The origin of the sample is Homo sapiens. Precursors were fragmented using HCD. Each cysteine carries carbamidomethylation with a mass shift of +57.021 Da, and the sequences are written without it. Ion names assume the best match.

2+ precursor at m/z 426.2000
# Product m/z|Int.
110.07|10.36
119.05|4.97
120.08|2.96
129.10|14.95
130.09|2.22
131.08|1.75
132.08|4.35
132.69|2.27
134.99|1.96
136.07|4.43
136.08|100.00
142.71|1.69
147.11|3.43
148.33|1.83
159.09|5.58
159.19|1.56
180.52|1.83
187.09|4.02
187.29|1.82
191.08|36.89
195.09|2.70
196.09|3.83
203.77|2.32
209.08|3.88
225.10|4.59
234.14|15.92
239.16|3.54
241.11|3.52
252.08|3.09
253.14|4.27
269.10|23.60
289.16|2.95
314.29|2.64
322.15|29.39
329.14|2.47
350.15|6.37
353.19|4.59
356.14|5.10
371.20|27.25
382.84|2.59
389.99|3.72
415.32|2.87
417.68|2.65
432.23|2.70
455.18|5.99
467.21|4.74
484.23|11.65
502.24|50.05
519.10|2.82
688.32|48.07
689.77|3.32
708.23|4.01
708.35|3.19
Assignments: y_1 +K = 147.11 | y_2 +S = 234.14 | y_3 +H = 371.20 | y_4 +M = 502.24 | y_5 +W = 688.32 | b_2 +YW = 350.15 | y_1-18 = 129.10 | y_1-17 = 130.09 | y_3-18 = 353.19 | y_4-18 = 484.23 | a_2 = 322.15 | p-17^2+ = 417.68 | int(HS) = 225.10 | int(MH-28) = 241.11 | int(MH) = 269.10 | int(MHS) = 356.14 | int(WMH) = 455.18 | imm(H) = 110.07 | imm(Y) = 136.08 | imm(W) = 159.09
Call: YWMHSK
Confidence in the match: good, 90%
PTMs: none
Chemical formula: C40H54N10O9S
Calculated monoisotopic mass: 850.3796 Da
Mass error: +6.9 ppm
Matched intensity: 74%
Bonds covered: 5 of 5
Source protein: Snurportin-1 (SNUPN, O95149)
Protein positions: 206-211
Neutral mass: 850.385 Da
Residues the ladder does not order: none